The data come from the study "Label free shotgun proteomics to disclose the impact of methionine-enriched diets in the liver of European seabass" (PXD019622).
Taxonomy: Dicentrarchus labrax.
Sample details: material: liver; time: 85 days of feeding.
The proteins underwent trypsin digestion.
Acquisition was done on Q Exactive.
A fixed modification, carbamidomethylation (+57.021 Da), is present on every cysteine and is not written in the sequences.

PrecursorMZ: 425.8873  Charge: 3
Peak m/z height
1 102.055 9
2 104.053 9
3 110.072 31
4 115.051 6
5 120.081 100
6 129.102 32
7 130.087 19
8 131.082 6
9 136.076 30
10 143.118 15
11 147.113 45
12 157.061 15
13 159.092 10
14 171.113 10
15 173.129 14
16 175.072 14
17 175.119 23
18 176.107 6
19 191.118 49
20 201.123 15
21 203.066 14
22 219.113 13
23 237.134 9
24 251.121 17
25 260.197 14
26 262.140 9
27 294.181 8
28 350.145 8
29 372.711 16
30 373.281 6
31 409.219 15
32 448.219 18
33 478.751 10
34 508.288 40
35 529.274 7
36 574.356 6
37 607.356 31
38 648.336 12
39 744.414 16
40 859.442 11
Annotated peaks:
- y1, 175.119
- y3, 409.219
- y4, 508.288
- y5, 607.356
- y6, 744.414
- y6++, 372.711
- y7, 859.442
- y8++, 478.751
- y9++, 529.274
- b2, 219.113
- a2, 191.118
- int HV, 237.134
- int PDH, 350.145
- immonium H, 110.072
- immonium F, 120.081
- immonium Y, 136.076
Putative peptide: AFTPDHVVYAR
Reliability: 0.99
Runners-up: none in contention
Elemental formula: C59H86N16O16
Theoretical neutral mass: 1274.6408 Da
Precursor mass error: -0.5 ppm
Taxon: Dicentrarchus labrax
Precursor neutral mass: 1274.640 Da
Order not shown by the fragments: A1-F2, Y9-A10